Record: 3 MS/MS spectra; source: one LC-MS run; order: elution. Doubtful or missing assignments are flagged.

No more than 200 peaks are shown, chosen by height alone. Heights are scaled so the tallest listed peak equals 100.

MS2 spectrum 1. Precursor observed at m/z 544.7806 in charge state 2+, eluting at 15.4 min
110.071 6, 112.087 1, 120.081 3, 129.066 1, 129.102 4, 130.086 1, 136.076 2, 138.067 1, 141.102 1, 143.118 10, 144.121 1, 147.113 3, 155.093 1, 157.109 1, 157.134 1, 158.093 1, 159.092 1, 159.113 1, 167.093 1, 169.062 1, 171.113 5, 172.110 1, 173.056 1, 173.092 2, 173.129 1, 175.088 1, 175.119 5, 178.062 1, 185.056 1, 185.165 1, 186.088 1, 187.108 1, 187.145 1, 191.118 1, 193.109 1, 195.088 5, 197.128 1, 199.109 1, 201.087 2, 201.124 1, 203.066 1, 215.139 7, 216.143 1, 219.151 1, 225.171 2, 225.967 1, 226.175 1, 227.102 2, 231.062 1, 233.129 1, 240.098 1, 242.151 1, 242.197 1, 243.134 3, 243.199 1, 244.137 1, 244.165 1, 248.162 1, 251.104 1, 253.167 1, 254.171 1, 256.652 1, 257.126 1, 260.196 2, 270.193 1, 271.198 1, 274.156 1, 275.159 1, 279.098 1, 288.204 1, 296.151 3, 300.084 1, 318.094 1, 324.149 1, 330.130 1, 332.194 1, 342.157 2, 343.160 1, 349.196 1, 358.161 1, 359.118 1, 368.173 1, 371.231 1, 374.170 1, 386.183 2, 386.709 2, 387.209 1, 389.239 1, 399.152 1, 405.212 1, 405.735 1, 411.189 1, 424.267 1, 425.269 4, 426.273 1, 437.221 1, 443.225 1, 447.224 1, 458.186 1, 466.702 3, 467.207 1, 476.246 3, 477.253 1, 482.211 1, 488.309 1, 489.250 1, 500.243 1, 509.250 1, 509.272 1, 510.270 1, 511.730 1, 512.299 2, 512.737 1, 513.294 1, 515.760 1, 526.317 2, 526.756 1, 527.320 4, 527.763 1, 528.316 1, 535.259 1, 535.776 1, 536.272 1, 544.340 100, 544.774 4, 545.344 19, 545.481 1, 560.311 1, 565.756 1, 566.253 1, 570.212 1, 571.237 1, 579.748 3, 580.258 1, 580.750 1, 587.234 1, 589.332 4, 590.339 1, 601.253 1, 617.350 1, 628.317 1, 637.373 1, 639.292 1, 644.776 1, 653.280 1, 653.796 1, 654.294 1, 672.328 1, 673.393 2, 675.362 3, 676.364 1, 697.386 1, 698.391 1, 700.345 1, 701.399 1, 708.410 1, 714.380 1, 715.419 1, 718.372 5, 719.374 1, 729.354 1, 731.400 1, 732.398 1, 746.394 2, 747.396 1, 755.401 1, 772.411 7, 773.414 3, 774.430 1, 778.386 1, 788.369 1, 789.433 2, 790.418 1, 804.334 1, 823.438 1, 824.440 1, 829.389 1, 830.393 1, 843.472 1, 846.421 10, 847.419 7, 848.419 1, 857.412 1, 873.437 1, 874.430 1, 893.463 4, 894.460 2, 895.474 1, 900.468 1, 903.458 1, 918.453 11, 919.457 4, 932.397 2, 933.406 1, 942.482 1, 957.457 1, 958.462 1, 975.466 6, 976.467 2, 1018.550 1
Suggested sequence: LEDNEVELK (prob. 90%)
Elemental formula: C46H77N11O19 | Precursor error: +6.4 ppm | Bond coverage: 8 of 8
Peaks accounted for:
y1+: 147.113
y2+: 260.196
y3+: 389.239
y4+: 488.309
y5+: 617.350
y6+: 731.400
y7+: 846.421
y8+: 975.466
b2+: 243.134
b3+: 358.161
b5+: 601.253
y1-H2O+: 129.102
y1-NH3+: 130.086
y3-H2O+: 371.231
y7-NH3+: 829.389
y8-H2O+: 957.457
a2+: 215.139
p-H2O++: 535.776
p++: 544.774
int. NEV: 343.160
int. EDN: 359.118
int. DNEV: 458.186
a2+ iso1: 216.143
b2+ iso1: 244.137
y6+ iso1: 732.398
y7-NH3+ iso1: 830.393
y8-H2O+ iso1: 958.462
y8+ iso1: 976.467
Further peaks fit a co-eluting peptide: AVAEELATER (2+, m/z 544.78): b2+ 171.113, y1+ 175.119, b3+ 242.151, y3+ 405.212, y4+ 476.246, y5+ 589.332, y6+ 718.372, y7+ 847.419, y8+ 918.453

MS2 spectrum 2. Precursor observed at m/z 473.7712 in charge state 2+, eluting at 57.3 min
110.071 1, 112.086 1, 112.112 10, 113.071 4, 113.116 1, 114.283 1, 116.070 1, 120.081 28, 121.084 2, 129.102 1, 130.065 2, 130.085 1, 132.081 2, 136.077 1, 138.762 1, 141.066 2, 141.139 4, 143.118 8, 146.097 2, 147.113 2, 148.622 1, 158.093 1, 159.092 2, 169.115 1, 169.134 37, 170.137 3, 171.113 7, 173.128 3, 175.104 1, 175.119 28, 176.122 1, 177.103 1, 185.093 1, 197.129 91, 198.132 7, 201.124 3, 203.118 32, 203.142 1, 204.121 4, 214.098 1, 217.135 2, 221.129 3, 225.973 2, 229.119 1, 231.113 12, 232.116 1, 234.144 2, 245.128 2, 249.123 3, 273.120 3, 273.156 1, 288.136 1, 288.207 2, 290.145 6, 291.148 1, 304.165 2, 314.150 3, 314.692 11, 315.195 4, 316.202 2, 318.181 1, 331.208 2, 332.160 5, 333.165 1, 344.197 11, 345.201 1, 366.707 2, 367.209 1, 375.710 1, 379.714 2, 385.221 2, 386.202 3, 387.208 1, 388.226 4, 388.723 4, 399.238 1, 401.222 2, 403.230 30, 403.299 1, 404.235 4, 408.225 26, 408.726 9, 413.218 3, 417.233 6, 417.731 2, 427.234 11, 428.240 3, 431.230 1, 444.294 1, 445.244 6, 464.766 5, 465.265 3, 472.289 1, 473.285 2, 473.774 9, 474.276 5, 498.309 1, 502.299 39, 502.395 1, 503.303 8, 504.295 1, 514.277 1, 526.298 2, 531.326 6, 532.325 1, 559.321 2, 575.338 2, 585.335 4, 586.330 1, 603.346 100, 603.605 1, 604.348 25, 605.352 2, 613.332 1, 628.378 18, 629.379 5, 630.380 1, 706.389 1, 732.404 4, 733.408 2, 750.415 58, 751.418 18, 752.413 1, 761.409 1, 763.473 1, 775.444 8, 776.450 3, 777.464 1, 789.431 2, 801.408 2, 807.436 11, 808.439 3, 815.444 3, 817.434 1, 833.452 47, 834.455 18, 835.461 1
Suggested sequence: GKTTGVDIR (prob. 55%)
Peaks accounted for:
y1+: 175.119
y2+: 288.207
y3+: 403.230
y4+: 502.299
y5+: 559.321
y7+: 761.409
b4+: 388.226
b5+: 445.244
y1-NH3+: 158.093
y3-H2O+: 385.221
y3-NH3+: 386.202
b5-H2O+: 427.234
b6-H2O+: 526.298
p-H2O++: 464.766
p++: 473.774
Imm-R-NH3: 112.086
y1+ iso1: 176.122
y3-NH3+ iso1: 387.208
y3+ iso1: 404.235
b5-H2O+ iso1: 428.240
p-H2O++ iso1: 465.265
p++ iso1: 474.276
y4+ iso1: 503.303

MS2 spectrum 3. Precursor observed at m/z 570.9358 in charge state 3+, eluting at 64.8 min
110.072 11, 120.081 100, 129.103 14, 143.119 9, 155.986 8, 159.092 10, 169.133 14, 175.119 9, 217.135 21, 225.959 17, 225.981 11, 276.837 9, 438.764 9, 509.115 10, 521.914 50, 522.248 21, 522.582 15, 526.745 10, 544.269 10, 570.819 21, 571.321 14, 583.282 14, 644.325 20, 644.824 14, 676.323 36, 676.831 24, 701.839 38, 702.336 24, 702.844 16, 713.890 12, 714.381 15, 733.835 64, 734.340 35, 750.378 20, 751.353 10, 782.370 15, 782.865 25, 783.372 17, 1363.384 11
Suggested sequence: FPDWLDRWM(+15.99)LC(+57.02)R (prob. 95%)
Elemental formula: C78H111N21O19S2 | Precursor error: +2.9 ppm | Bond coverage: 6 of 11
Peaks accounted for:
y1+: 175.119
y7++: 526.745
y8++: 583.282
y9++: 676.323
y10++: 733.835
y11++: 782.370
y11+++: 521.914
y9-CH4SO++: 644.325
y10-CH4SO++: 701.839
a2+: 217.135
Imm-F: 120.081
Imm-W: 159.092
y11+++ iso1: 522.248
y11+++ iso2: 522.582
y9-CH4SO++ iso1: 644.824
y9++ iso1: 676.831
y10-CH4SO++ iso1: 702.336
y10-CH4SO++ iso2: 702.844
y10++ iso1: 734.340
y11++ iso1: 782.865
y11++ iso2: 783.372

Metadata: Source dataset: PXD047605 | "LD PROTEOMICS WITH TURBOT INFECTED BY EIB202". Material from Scophthalmus maximus was analysed. Conditions of this sample: material: liver lipid droplets; time: 48 hours post-injection; treatment: PBS injection (control). Protease used: trypsin. Data were collected with HCD fragmentation on Q Exactive HF.